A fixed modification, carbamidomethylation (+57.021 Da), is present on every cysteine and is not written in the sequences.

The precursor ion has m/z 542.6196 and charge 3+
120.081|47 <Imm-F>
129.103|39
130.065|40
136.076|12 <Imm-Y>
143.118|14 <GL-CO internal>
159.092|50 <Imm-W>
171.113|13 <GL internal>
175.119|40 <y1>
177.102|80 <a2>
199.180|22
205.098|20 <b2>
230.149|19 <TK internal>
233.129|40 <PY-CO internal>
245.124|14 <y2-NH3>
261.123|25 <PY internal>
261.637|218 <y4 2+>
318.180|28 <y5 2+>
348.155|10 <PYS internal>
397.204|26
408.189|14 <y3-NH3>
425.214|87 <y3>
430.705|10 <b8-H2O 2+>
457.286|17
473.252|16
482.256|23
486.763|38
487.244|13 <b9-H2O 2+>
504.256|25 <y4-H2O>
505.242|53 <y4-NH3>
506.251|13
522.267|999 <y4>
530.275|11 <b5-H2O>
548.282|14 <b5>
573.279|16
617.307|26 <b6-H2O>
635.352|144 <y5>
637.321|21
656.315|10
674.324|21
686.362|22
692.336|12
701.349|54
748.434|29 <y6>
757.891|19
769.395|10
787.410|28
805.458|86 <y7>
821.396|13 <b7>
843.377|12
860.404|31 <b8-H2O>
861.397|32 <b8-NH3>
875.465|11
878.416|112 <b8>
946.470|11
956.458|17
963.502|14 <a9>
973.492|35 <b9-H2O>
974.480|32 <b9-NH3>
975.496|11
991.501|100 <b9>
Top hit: GFTKNSWGLLPYSR 0.99
Monoisotopic mass: 1624.8362 Da
Precursor error: +0.5 ppm
Matched intensity: 83%
Cleavages seen: 8 of 13
Measured neutral mass: 1624.837 Da

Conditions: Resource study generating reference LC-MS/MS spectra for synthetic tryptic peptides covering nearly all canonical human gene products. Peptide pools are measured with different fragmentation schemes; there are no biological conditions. Sample details: run type: standard. Frag. method: HCD. The sample consists of synthetic peptides.